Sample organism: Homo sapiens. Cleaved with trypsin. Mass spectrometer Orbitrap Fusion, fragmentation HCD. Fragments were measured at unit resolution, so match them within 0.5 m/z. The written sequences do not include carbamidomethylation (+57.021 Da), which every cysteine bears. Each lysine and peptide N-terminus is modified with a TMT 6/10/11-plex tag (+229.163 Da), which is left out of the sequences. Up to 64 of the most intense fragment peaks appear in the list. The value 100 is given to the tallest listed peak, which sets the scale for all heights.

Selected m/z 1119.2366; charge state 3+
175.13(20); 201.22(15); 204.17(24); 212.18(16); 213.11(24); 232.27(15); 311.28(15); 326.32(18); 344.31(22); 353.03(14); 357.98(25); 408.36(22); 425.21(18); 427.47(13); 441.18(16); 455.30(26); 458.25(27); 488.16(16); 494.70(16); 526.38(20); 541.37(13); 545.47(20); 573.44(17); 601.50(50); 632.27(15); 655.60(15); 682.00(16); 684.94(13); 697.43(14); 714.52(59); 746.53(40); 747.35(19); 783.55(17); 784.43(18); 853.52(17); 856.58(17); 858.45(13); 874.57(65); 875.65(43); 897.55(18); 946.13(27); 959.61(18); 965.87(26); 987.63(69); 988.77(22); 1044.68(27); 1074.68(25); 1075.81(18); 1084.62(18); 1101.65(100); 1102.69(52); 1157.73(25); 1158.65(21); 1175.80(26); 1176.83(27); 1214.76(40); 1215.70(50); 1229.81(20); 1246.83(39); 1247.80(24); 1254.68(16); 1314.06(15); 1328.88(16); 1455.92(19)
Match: NGSILCLSTAPDLEAEQLLGGLQSNSPEGR (prob. 99%)
Formula: C138[13C]4H236N39[15N]O51S | Monoisotopic mass: 3354.6928 Da | Intensity explained: 57% | Bond coverage: 16 of 29 | Taxon: Homo sapiens
Ion assignments: 175.13: y1 +R, 232.27: y2 +G, 458.25: y4 +PE, 545.47: y5 +S, 746.53: y7 +SN, 987.63: y9 +LQ, 1044.68: y10 +G, 1101.65: y11 +G, 1214.76: y12 +L, 1455.92: y14 +QL, 344.31: b1 +N, 601.50: b4 +GSI, 714.52: b5 +L, 357.98: b5++, 1074.68: b8 +CLS, 1175.80: b9 +T, 1246.83: b10 +A, 1084.62: y11-NH3, 1157.73: b9-H2O, 1229.81: b10-NH3, 856.58: b6-H2O or y8-H2O, 874.57: y8 or b6, 747.35: y7 iso1, 988.77: y9 iso1, 1075.81: b8 iso1, 1102.69: y11 iso1, 1158.65: b9-H2O iso1, 1247.80: b10 iso1